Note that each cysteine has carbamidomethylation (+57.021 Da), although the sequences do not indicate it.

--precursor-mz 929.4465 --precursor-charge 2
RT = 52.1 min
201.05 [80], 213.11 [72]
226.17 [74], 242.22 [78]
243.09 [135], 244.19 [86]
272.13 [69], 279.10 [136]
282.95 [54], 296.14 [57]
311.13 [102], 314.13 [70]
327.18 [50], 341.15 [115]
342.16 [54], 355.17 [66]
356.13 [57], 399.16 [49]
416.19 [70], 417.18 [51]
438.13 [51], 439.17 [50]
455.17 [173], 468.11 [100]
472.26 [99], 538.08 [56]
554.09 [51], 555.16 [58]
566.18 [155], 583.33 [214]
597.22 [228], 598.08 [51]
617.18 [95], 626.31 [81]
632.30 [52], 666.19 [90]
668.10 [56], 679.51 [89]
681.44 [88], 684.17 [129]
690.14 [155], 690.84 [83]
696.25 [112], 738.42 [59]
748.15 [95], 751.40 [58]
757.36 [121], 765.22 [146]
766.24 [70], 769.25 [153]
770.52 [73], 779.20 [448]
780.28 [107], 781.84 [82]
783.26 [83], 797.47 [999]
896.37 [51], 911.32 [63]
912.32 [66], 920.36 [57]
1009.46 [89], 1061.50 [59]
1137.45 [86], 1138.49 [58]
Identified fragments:
mz,ion
279.10,y(2)
1061.50,y(9)
355.17,b(3)
468.11,b(4)
597.22,b(5)
684.17,b(6)
797.47,b(7)
1009.46,b(9)
1137.45,b(10)
626.31,b(11)++
666.19,b(6)-H2O
779.20,b(7)-H2O
327.18,a(3)
769.25,a(7)
920.36,prec-H2O++
598.08,b(5) isotope
780.28,b(7)-H2O isotope
1138.49,b(10) isotope
Possible peptides:
- HGCLESLPDQNQLSLF - firm, 99%
Modified residues: only the fixed ones; Formula: C80H124N22O27S; Calculated monoisotopic mass: 1856.8727 Da; Error: +3.1 ppm; Matched intensity: 44%; Bonds covered: 9 of 15; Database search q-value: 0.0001; Protein's organism: Bacillus subtilis; Order taken from the database: H1-C3, P8-D9, Q12-S14, L15-F16

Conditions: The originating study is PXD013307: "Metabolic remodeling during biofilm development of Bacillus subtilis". The biological source of the sample is Bacillus subtilis subsp. subtilis NCIB 3610 = ATCC 6051 = DSM 10. The sample: strain: NCIB 3610; material: pellicle biofilm cells; time: 32 h. Digest: trypsin. Fragmented by HCD. Low-resolution MS/MS; allow 0.5 m/z on fragment masses.